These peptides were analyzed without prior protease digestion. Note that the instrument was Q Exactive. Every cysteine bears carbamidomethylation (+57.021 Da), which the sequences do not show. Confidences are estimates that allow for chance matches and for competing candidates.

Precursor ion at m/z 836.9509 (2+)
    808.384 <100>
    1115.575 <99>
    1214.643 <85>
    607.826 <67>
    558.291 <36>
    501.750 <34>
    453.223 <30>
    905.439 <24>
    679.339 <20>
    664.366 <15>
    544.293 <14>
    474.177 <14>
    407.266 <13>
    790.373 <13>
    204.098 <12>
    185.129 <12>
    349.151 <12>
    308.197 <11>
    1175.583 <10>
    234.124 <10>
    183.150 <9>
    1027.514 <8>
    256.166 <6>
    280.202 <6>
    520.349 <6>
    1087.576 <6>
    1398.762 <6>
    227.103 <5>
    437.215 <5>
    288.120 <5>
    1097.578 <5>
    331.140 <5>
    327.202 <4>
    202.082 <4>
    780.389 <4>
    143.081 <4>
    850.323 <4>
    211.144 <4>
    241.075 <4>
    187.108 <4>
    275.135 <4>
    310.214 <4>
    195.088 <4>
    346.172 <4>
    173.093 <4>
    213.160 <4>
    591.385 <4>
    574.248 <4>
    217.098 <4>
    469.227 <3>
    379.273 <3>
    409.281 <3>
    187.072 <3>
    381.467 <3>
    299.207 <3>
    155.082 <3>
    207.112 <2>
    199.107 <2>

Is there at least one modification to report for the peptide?
No, nothing to report.

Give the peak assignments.
ion	m/z
y(2) +AN	204.098
y(3) +A	275.135
y(4) +A	346.172
b(2) +HG	195.088
b(4) +LE	437.215
b(6) +LE	679.339
b(7) +E	808.384
b(8) +P	905.439
b(8)++	453.223
b(9)++ +P	501.750
b(10) +L	1115.575
b(10)++	558.291
b(11) +V	1214.643
b(11)++	607.826
b(12)++ +L	664.366
b(13) +A	1398.762
y(2)-NH3	187.072
b(7)-H2O	790.373
a(7)	780.389
a(10)	1087.576
int AA	143.081
int PL-CO	183.150
int LA	185.129
int EP-CO	199.107
int PL	211.144
int LV	213.160
int EP	227.103
int LAA	256.166
int PPL	308.197
int PLV	310.214
int LAAA	327.202
int PPLV	407.266
int LEEP	469.227
int PPLVL	520.349
int PPLVLA	591.385

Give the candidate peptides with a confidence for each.
HGLELEEPPLVLAAAN 0.99